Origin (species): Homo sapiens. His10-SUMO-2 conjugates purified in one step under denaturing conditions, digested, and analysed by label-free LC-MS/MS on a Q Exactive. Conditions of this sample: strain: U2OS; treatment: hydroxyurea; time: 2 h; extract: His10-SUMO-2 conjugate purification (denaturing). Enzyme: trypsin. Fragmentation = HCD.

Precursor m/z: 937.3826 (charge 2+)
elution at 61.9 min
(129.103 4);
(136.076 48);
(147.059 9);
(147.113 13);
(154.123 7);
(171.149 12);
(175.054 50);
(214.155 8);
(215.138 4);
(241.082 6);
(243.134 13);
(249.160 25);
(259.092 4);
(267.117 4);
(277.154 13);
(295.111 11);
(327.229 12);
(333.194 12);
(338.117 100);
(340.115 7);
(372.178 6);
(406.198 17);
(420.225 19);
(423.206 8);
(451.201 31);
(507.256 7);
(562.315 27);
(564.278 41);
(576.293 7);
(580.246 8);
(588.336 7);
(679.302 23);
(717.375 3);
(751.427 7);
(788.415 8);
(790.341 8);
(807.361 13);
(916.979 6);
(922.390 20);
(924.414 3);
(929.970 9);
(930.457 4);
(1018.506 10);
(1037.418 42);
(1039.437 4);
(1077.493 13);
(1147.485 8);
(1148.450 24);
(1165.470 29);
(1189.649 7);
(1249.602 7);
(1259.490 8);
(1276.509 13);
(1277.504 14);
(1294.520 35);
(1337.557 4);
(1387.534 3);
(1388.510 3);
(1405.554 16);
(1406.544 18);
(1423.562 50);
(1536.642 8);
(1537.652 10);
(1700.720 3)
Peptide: [+43.0058]-MYIEEQDDQDGSSWK (confident, 99%)
Mods: carbamylation on the N-terminus
Formula: C78H112N20O32S
Calculated mass: 1872.7472 Da
Error: +1.8 ppm
Backbone bonds with an ion: 14 of 14
From protein: Remodeling and spacing factor 1 (RSF1, Q96T23)
Precursor neutral mass: 1872.751 Da
Residues whose order the peaks leave open: none
Peaks accounted for: {"y1+": 147.113, "y2+": 333.194, "y3+": 420.225, "y4+": 507.256, "y5+": 564.278, "y6+": 679.302, "y7+": 807.361, "y8+": 922.390, "y9+": 1037.418, "y10+": 1165.470, "y11+": 1294.520, "y12+": 1423.562, "y13+": 1536.642, "b1+": 175.054, "b2+": 338.117, "b3+": 451.201, "b4+": 580.246, "y1-H2O+": 129.103, "y7-NH3+": 790.341, "y10-NH3+": 1148.450, "y11-H2O+": 1276.509, "y11-NH3+": 1277.504, "y12-H2O+": 1405.554, "y12-NH3+": 1406.544, "a1+": 147.059, "a3+": 423.206, "int(IE-CO)": 215.138, "int(EE-H2O)": 241.082, "int(IE)": 243.134, "int(YI-CO)": 249.160, "int(EE)": 259.092, "int(YI)": 277.154, "int(IEE)": 372.178, "int(YIE)": 406.198, "imm. Y": 136.076, "y13+ M+1": 1537.652}